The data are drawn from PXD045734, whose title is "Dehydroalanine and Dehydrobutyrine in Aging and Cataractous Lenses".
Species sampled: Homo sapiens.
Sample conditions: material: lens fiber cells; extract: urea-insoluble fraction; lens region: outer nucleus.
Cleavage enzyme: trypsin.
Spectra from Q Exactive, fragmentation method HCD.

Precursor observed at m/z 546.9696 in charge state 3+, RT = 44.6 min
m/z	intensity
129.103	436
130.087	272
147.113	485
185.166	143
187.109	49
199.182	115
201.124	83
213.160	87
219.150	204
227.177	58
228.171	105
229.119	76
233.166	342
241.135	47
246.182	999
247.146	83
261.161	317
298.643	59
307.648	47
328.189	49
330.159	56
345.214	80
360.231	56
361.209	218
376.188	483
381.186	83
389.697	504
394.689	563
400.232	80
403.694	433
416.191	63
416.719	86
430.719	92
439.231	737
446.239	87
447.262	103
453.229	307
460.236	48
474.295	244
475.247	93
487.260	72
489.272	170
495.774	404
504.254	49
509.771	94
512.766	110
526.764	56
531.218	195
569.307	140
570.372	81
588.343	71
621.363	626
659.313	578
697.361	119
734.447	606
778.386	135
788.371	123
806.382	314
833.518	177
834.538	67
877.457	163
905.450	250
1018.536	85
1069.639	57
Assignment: [Carbamidomethyl]-SDRDKFVIFLDVK - medium; or SD[Carbamidomethyl]RDKFVIFLDVK - very low
The site of the modification is ambiguous.
Observed mass: 1637.887 Da
Peak labels for the first candidate:
129.103	436	y1-H2O
130.087	272	y1-NH3
147.113	485	y1
185.166	143	int. VI-CO
187.109	49	none
199.182	115	none
201.124	83	int. LD-CO
213.160	87	int. VI
219.150	204	int. FV-CO
227.177	58	none
228.171	105	y2-H2O
229.119	76	int. LD
233.166	342	int. IF-CO
241.135	47	none
246.182	999	y2
247.146	83	int. FV
261.161	317	int. IF
298.643	59	none
307.648	47	none
328.189	49	int. LDV
330.159	56	b5++
345.214	80	none
360.231	56	int. FVI
361.209	218	y3
376.188	483	int. FLD
381.186	83	none
389.697	504	none
394.689	563	b6-H2O++
400.232	80	int. RDK
403.694	433	b6++
416.191	63	b3
416.719	86	none
430.719	92	none
439.231	737	none
446.239	87	none
447.262	103	none
453.229	307	b7++
460.236	48	none
474.295	244	y4
475.247	93	none
487.260	72	none
489.272	170	int. IFLD
495.774	404	none
504.254	49	none
509.771	94	b8++
512.766	110	none
526.764	56	none
531.218	195	b4
569.307	140	none
570.372	81	none
588.343	71	none
621.363	626	y5
659.313	578	b5
697.361	119	b11++
734.447	606	y6
778.386	135	a6
788.371	123	b6-H2O
806.382	314	b6
833.518	177	y7
834.538	67	none
877.457	163	a7
905.450	250	b7
1018.536	85	b8
1069.639	57	none